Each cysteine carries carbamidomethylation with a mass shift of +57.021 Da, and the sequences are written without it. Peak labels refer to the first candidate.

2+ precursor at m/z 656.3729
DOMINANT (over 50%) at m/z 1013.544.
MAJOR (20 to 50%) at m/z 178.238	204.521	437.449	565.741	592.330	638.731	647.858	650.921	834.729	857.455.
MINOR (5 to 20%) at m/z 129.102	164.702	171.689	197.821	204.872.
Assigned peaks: 857.455 -> y7, 1013.544 -> y9 +GV, 592.330 -> y11++ +AV, 129.102 -> y1-H2O, 647.858 -> parent-NH3++
Best candidate: KAVGVVENPDRK
How sure: 90%
Modifications: none
Elemental formula: C56H98N18O18
Theoretical neutral mass: 1310.7306 Da
Precursor mass error: +0.5 ppm
Share of listed intensity explained: 45%
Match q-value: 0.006
Order not fixed by the main ion series: A2-V3, G4-V5, V6-K12

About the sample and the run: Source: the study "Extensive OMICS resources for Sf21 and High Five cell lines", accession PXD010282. Species listed for the study: Spodoptera frugiperda and Trichoplusia ni. Experimental condition: strain: High Five; material: cells; extract: tryptic peptides, high pH reversed-phase prefractionated; method: MaxQuant Andromeda peak list, HCD FTMS. Digestion enzyme: trypsin. Fragment m/z values are singly charged equivalents where a charge could be assigned, and as recorded otherwise.